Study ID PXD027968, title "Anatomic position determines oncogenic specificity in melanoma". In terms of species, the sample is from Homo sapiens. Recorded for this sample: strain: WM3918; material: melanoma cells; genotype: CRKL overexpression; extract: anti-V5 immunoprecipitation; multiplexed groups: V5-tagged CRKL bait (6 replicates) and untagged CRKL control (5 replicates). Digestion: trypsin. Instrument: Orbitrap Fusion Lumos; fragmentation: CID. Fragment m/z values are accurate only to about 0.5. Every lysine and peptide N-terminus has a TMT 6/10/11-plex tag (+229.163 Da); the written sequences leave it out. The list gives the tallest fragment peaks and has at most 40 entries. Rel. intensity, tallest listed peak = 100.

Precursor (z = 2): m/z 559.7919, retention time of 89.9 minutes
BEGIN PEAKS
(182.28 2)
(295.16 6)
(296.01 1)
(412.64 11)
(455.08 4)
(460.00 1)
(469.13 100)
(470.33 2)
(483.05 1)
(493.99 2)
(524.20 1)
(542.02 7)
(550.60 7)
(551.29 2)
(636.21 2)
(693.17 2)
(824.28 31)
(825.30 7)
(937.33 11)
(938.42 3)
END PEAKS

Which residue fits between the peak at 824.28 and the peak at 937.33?
The difference is 113.05, which corresponds to leucine or isoleucine (L/I), residue mass 113.08.

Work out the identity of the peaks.
824.28 [b6] | 937.33 [b7] | 550.60 [parent-H2O 2+] | 825.30 [b6 iso1] | 295.16 [y2] | 938.42 [b7 iso1] | 693.17 [b5] | 636.21 [b4]

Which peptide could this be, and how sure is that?
TTGFGMIY
Confidence in the match: 99%

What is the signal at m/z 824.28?
m/z 824.28 corresponds to b6, i.e. the first 6 residues (TTGFGM), charge 1+.

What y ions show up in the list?
y2.

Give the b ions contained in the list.
b4, b5, b6 and b7.